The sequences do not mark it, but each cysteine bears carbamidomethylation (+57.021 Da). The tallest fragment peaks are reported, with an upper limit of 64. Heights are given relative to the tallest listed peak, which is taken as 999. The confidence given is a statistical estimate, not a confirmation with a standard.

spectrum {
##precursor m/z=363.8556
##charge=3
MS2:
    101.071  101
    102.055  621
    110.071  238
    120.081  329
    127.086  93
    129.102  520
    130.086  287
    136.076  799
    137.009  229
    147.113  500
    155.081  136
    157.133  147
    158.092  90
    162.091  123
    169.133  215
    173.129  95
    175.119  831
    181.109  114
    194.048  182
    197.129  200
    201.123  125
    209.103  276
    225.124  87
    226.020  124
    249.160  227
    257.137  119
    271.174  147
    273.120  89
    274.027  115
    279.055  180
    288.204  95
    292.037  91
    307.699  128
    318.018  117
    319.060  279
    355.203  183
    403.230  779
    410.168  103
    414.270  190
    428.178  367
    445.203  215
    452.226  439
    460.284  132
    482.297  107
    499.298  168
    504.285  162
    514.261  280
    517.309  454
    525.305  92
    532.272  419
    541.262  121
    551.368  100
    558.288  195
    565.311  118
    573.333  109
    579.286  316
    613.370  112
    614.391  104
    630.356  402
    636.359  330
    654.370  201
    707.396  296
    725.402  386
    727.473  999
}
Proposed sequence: KDSNLELDR - 99%
Calculated mass: 1088.5462 Da
Matched intensity: 25%
Bond coverage: 4 of 8
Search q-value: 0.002
Residues the ladder does not order: K1-N4, L7-D8
Fragment matches: 175.119 y1 | 403.230 y3 | 102.055 Imm-E | 532.272 y4 | 428.178 b4-NH3 | 514.261 y4-H2O | 445.203 b4 | 558.288 b5 | 541.262 b5-NH3 | 158.092 y1-NH3 | 273.120 y2-NH3

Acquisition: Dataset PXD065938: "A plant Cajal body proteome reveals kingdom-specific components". Origin (species): Nicotiana benthamiana. Sample conditions: material: leaf nuclear fractions and isolated Cajal bodies; extract: fluorescence-activated sorted nuclei and particles, crosslink reversed; method: label-free, Orbitrap Exploris 480, top20 HCD; pooled peak list. The proteins underwent trypsin digestion. Processing: isotope clusters collapsed and converted to charge 1; other peaks left as measured.